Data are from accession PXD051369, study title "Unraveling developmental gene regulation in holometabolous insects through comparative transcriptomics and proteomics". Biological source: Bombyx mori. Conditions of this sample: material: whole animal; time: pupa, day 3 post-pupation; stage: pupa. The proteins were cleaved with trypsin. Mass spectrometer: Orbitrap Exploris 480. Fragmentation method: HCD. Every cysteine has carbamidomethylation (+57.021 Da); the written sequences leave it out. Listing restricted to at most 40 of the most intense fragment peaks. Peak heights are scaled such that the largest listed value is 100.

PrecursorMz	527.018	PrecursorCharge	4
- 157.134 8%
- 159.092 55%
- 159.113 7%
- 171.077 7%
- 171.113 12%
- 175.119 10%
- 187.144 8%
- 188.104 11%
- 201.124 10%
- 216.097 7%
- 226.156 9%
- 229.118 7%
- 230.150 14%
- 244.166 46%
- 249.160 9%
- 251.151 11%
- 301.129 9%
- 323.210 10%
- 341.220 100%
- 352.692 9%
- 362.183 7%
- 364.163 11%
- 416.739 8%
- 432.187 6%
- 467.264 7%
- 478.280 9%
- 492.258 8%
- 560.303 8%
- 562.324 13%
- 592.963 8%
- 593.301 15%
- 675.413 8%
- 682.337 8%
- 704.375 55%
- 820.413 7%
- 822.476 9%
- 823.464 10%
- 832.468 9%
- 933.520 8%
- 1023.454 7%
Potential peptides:
1. NTLHYLDEWTKPEHPPK | almost certain, 99%
Modified residues: none | Explained intensity: 81% | Organism: Bombyx mori | Precursor neutral mass: 2104.043 Da | Residues whose order the peaks leave open: N1-T2, Y5-L6, D7-E8, P12-E13, P16-K17
Assignments:
y3+: 341.22
y6+: 704.38
W immonium: 159.09
y2+: 244.17
y14+++ iso1: 593.30
internal-TK: 230.15
y3++: 171.11
internal-LH: 251.15
internal-PEH: 364.16
a2+: 188.10
y3-H2O+: 323.21
internal-LD-CO: 201.12
y6++: 352.69
internal-HY: 301.13
y2-H2O+: 226.16
y4+: 478.28
y7+: 832.47
y14+++: 592.96
y8+: 933.52
internal-KPEH: 492.26
y9++: 560.30
y11++: 682.34
y7++: 416.74
y8++: 467.26
y13++: 820.41
b2+: 216.10
internal-LD: 229.12